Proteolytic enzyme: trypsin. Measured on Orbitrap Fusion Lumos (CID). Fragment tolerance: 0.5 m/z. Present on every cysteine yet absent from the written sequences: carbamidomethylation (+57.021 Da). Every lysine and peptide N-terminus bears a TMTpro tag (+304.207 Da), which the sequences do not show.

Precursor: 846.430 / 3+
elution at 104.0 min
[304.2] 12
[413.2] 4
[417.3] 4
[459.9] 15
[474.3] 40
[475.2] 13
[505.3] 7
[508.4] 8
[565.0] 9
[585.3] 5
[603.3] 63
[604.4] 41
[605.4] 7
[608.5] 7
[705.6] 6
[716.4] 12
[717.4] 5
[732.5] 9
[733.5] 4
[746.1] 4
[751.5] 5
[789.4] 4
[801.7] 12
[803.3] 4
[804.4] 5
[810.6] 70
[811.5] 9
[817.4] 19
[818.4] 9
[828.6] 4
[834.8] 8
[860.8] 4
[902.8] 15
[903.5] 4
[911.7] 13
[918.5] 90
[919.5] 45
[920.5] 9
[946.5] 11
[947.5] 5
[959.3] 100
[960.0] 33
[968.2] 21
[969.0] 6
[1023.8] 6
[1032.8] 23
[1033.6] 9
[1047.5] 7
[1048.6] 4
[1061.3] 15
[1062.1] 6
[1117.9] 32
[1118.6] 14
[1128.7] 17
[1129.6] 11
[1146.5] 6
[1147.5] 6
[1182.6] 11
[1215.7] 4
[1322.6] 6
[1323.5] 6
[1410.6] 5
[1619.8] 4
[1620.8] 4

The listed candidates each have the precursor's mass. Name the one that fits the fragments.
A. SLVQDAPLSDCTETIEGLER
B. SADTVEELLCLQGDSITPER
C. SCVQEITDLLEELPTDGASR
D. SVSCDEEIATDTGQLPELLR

Answer: A
The b and y ions that match come to 19 for A, 3 for B, 1 for C and 1 for D.

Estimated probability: 99%
Interpreted peaks: {"y2": 304.2, "y3": 417.3, "b6 2+": 459.9, "y4": 474.3, "y4 M+1": 475.2, "b2": 505.3, "b8 2+": 565.0, "y5-H2O": 585.3, "y5": 603.3, "y12 2+": 705.6, "y6": 716.4, "y6 M+1": 717.4, "b4": 732.5, "b4 M+1": 733.5, "b11 2+": 746.1, "y14 2+": 810.6, "y7": 817.4, "y7 M+1": 818.4, "b13 2+": 860.8, "b14 2+": 911.7, "b6": 918.5, "b6 M+1": 919.5, "y8": 946.5, "y8 M+1": 947.5, "b15-H2O 2+": 959.3, "b15 2+": 968.2, "b16 2+": 1032.8, "y9": 1047.5, "y9 M+1": 1048.6, "b17 2+": 1061.3, "b18 2+": 1117.9, "b8": 1128.7, "b8 M+1": 1129.6, "b9": 1215.7, "y11": 1322.6, "y11 M+1": 1323.5, "y14": 1619.8, "y14 M+1": 1620.8}